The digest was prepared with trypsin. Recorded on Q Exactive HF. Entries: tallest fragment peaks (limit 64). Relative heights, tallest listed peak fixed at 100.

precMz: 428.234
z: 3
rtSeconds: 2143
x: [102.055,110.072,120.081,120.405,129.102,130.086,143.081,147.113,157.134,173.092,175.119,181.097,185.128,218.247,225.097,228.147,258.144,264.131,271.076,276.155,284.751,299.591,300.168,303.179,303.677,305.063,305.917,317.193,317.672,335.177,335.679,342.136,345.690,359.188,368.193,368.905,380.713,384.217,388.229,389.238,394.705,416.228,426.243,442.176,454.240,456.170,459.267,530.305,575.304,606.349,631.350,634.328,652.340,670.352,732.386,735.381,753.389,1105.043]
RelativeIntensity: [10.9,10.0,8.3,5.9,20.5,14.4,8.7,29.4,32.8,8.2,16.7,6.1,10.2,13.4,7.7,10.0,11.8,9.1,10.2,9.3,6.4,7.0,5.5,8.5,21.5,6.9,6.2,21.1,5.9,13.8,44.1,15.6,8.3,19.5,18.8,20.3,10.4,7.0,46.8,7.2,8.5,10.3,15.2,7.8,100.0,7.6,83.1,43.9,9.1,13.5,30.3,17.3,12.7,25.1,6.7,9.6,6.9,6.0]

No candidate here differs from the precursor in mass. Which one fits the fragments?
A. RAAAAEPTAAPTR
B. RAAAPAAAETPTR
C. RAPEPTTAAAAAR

RAPEPTTAAAAAR, option C.

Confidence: secure, 99%
Marked peaks: y1 +R 175.119, y3 +AA 317.193, y4 +A 388.229, y5 +A 459.267, y6 +A 530.305, y7 +T 631.350, b2 +RA 228.147, b4 +PE 454.240, b6 +PT 652.340, b7 +T 753.389, y3-NH3 300.168, b6-H2O 634.328, b6-H2O^2 317.672, b7-H2O 735.381, b7-H2O^2 368.193, a4 426.243, AA internal 143.081, TA internal 173.092, imm. E 102.055, y4+i 389.238